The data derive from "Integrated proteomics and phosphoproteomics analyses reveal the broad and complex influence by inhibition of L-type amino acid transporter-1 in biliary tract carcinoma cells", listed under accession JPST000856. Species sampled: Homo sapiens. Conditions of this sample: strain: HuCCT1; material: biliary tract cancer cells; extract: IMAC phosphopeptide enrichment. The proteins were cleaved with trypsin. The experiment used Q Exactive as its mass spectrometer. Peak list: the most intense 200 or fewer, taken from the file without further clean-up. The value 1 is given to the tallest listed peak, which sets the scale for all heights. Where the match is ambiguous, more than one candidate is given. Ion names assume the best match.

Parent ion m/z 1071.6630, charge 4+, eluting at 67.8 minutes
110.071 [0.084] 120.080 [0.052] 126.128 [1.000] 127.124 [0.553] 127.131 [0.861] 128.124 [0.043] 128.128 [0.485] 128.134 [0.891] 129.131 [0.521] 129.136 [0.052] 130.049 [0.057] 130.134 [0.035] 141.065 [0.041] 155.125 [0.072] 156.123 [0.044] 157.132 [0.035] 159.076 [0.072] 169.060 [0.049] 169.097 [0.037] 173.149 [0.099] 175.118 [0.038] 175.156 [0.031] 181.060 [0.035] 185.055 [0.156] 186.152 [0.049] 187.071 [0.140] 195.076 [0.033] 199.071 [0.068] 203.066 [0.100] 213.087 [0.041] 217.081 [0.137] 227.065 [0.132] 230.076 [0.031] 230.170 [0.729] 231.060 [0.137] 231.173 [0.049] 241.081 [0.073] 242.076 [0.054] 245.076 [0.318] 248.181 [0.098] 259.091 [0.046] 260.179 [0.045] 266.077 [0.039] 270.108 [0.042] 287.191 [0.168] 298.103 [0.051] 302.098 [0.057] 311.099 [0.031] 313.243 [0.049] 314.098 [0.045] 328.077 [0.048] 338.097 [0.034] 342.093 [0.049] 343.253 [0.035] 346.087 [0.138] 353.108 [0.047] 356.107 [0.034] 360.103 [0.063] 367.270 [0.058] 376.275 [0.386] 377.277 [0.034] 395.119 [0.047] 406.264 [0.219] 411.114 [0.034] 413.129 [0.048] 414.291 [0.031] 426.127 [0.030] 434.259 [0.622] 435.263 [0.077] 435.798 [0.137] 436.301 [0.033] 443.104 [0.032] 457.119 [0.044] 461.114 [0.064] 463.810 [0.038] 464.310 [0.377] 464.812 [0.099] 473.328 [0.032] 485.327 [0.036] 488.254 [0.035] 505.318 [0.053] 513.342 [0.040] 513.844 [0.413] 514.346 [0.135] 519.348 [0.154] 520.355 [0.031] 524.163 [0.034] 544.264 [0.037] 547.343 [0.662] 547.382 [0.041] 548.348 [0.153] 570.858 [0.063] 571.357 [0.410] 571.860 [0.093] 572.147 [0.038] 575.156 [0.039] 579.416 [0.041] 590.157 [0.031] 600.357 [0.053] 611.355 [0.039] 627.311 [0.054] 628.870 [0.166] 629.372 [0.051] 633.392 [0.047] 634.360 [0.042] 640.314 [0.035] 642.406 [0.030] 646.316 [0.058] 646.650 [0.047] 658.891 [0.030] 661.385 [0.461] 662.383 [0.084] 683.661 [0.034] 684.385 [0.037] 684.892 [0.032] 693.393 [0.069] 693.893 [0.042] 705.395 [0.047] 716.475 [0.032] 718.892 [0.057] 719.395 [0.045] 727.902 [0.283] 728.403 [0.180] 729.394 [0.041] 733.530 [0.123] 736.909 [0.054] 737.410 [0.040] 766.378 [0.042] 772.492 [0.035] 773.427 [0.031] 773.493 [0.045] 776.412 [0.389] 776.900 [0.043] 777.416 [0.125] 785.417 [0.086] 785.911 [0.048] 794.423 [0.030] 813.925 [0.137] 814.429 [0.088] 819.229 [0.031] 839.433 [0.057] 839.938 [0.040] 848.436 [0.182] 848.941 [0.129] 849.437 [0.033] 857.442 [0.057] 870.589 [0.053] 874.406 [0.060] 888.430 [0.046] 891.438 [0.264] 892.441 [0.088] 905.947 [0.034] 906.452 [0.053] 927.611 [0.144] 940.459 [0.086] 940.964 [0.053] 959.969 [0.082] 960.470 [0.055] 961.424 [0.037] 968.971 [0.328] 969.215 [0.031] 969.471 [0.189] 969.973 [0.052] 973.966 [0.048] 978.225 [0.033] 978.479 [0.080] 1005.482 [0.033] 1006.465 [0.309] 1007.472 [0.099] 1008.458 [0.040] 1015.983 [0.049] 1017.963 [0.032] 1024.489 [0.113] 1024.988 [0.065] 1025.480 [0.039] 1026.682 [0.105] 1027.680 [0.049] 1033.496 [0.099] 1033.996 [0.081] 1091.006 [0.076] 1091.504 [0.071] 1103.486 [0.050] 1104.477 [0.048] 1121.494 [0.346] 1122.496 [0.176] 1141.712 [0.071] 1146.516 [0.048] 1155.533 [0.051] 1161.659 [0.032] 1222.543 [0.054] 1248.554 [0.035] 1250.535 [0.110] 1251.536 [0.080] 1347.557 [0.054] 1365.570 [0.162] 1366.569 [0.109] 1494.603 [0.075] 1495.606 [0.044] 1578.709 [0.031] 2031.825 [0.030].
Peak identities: immonium H = 110.071, immonium F = 120.080, reporter ion = 126.128, reporter ion = 127.124, reporter ion = 127.131, reporter ion = 128.124, reporter ion = 128.128, reporter ion = 128.134, reporter ion = 129.131, reporter ion = 129.136, reporter ion = 130.134, internal-EG-CO = 159.076, internal-EG-H2O = 169.060, internal-EG = 187.071, internal-DD-CO = 203.066, internal-DE-CO = 217.081, internal-DE-H2O = 227.065, internal-ND = 230.076, whole tag = 230.170, internal-DD = 231.060, whole tag isotope = 231.173, internal-EE-H2O = 241.081, internal-DE = 245.076, internal-EE = 259.091, b1 = 287.191, internal-DEG = 302.098, internal-DDE-H2O = 342.093, internal-DDD = 346.087, internal-DDE = 360.103, y2(2+) = 367.270, y1 = 376.275, y1 isotope = 377.277, a2 = 406.264, b2 = 434.259, b2 isotope = 435.263, y3(2+) = 435.798, y3(2+) isotope = 436.301, internal-DDDD = 461.114, y4(2+) = 464.310, y4(2+) isotope = 464.812, y5(2+) = 513.844, y5(2+) isotope = 514.346, a3 = 519.348, a3 isotope = 520.355, b3 = 547.343, b3 isotope = 548.348, y6(2+) = 571.357, y6(2+) isotope = 571.860, y7(2+) = 628.870, y7(2+) isotope = 629.372, a4 = 633.392, b4 = 661.385, b4 isotope = 662.383, y8-H2O(2+) = 684.385, y8-H2O(2+) isotope = 684.892, y8(2+) = 693.393, y8(2+) isotope = 693.893, y9-H3PO4(2+) = 727.902, y9-H3PO4(2+) isotope = 728.403, y2 = 733.530, b5 = 776.412, b5 isotope = 777.416, y10-H3PO4(2+) = 785.417, y10-H3PO4(2+) isotope = 785.911, y11-H3PO4(2+) = 813.925, y11-H3PO4(2+) isotope = 814.429, y3 = 870.589, b6-NH3 = 874.406, b6 = 891.438, b6 isotope = 892.441, y4 = 927.611, b7 = 1006.465, b7 isotope = 1007.472, y5 = 1026.682, y5 isotope = 1027.680, b8-H2O = 1103.486, b8 = 1121.494, b8 isotope = 1122.496, y6 = 1141.712, a9 = 1222.543, b9 = 1250.535, b9 isotope = 1251.536, b10-H2O = 1347.557, b10 = 1365.570, b10 isotope = 1366.569, b11 = 1494.603, b11 isotope = 1495.606
Best candidate: [TMT6plex]-GFINDDDDEDEGEEDEGS[Phospho]DS[Phospho]GDS[Phospho]EDDVGHK[TMT6plex]K[TMT6plex] - 0.85 or something unlisted - 0.15
PTMs: a TMT 6/10/11-plex tag on the N-terminus, phosphorylation on S18, phosphorylation on S20, phosphorylation on S23, a TMT 6/10/11-plex tag on K30 and a TMT 6/10/11-plex tag on K31; Chemical formula: C155[13C]12H253N39[15N]3O83P3; Theoretical neutral mass: 4282.6394 Da; Precursor mass error: -3.9 ppm; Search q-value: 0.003; Source protein: Transcription elongation factor SPT6 (SUPT6H, Q7KZ85); Residues the ladder does not order: G12-S23